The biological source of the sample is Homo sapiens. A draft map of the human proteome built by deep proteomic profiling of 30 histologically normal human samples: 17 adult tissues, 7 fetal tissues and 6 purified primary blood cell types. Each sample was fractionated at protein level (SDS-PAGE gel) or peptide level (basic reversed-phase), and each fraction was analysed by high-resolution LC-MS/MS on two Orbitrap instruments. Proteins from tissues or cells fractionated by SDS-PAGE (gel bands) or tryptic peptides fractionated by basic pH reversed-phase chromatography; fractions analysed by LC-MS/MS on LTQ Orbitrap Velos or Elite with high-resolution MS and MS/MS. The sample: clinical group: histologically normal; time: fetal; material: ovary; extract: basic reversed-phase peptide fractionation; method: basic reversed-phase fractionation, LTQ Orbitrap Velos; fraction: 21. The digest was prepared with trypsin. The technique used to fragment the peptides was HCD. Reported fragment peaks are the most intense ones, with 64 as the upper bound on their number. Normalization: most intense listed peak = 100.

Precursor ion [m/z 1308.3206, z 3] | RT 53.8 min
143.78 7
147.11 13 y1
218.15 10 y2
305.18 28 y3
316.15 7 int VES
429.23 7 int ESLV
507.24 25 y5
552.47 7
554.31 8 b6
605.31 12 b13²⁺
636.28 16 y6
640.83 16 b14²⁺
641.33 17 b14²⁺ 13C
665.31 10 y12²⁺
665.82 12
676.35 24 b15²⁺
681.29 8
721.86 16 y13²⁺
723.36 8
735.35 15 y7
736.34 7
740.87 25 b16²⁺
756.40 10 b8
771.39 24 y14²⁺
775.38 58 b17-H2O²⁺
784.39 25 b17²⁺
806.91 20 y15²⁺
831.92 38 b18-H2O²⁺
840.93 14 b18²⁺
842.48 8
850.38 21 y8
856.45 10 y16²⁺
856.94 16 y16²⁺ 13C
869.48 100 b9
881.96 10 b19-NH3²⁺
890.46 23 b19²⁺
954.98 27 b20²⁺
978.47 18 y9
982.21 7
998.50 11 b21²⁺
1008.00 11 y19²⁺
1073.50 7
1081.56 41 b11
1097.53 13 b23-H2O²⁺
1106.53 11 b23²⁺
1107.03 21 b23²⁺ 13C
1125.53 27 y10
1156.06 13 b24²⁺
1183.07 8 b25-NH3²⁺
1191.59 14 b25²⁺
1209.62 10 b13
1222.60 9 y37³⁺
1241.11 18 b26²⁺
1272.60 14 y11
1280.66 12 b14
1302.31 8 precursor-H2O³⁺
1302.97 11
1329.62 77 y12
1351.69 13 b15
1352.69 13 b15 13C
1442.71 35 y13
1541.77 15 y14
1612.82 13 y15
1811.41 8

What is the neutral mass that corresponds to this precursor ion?
The neutral mass is 3921.940 Da, from (m/z − 1.00728) × 3.

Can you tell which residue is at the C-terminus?
Lysine, i.e. K.

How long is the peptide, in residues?
A total of 39 residues.

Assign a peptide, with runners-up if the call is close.
RTGPAATTLPDGAAAESLVESSEVAVIGFFKDVESDSAK - high